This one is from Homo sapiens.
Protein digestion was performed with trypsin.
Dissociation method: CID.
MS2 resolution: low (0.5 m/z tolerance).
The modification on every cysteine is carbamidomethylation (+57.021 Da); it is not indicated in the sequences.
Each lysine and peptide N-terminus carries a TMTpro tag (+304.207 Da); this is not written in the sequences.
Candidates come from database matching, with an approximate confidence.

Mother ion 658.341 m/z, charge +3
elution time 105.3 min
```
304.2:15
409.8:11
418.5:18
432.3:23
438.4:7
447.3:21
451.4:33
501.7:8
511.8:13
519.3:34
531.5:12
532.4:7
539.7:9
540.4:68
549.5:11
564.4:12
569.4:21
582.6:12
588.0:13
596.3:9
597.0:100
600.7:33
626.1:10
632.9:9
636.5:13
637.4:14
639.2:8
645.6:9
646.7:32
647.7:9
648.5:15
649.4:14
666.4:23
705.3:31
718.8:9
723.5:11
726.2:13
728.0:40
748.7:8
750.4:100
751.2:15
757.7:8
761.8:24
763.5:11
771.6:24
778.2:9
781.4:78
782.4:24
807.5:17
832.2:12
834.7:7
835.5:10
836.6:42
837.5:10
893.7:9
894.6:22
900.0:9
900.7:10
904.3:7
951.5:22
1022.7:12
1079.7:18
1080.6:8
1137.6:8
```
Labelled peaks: y2 at 304.2, y3 at 432.3, y4 at 519.3, y5 at 666.4, y6 at 781.4, y7 at 894.6, y8 at 951.5, y9 at 1080.6, y10 at 1137.6, y10^2+ at 569.4, y11^2+ at 626.1, b2 at 549.5, b3 at 636.5, b4 at 723.5, b5 at 836.6, b6 at 893.7, b7 at 1022.7, b7^2+ at 511.8, b8 at 1079.7, b8^2+ at 540.4, b9^2+ at 597.0, b11^2+ at 728.0, b12^2+ at 771.6, b13^2+ at 835.5, b14^2+ at 900.0, b9-H2O^2+ at 588.0, b10-H2O^2+ at 645.6, b8-H2O^2+ or b2-H2O at 531.5, y6 13C at 782.4, b5 13C at 837.5
Top candidate: IMSSIGEGIDFSQER
Estimated confidence: 99%
Elemental formula: C78[13C]7H138N20[15N]2O29S
Matched intensity: 56%
Cleavages seen: 13 of 14
From protein: Ankyrin repeat and SAM domain-containing protein 1A (ANKS1A, Q92625)
Organism: Homo sapiens
Order not fixed by the main ion series: I1-M2